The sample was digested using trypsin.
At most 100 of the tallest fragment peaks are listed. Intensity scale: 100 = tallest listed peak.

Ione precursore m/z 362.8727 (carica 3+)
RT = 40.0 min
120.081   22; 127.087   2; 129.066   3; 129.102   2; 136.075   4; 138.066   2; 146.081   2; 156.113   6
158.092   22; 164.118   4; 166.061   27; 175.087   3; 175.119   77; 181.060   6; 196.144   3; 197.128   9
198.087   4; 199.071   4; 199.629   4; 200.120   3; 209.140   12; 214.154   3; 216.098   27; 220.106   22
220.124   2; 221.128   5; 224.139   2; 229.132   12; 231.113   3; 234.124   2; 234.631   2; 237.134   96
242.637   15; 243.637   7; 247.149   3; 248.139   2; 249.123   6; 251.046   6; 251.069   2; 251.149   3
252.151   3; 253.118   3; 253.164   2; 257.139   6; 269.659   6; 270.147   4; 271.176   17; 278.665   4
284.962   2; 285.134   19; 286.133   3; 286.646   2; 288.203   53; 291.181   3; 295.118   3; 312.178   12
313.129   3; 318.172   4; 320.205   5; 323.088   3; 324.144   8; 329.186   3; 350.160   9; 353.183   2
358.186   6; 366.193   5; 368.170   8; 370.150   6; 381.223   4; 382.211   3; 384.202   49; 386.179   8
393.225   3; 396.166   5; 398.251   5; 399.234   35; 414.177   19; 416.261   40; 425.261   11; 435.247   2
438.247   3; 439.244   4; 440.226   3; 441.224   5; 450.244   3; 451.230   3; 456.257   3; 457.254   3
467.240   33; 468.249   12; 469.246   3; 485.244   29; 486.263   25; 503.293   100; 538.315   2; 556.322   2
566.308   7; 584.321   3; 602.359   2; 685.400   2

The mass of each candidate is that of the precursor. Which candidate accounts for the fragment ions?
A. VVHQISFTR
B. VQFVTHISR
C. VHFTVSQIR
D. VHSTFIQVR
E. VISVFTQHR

C = VHFTVSQIR. b and y ions matched to peaks: 2 for A, 1 for B, 9 for C, 3 for D and 2 for E.

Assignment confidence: secure, 99%
Peak identities: imm(F) (120.081), y1-NH3 (158.092), y1 (175.119), SQ-H2O internal (198.087), y3-NH3++ (200.120), a2 (209.140), SQ internal (216.098), FT-CO internal (221.128), FT-H2O internal (231.113), b4-H2O++ (234.124), b2 (237.134), y4-NH3++ (243.637), FT internal (249.123), y4++ (252.151), HF-CO internal (257.139), y2-NH3 (271.176), HF internal (285.134), y2 (288.203), b3-H2O (366.193), HFT-H2O internal (368.170), b3 (384.202), HFT internal (386.179), y3-H2O (398.251), y3-NH3 (399.234), y3 (416.261), b4-H2O (467.240), y4-NH3 (486.263), y4 (503.293), a5 (556.322), b5-H2O (566.308), b5 (584.321), y5 (602.359), y6-H2O (685.400)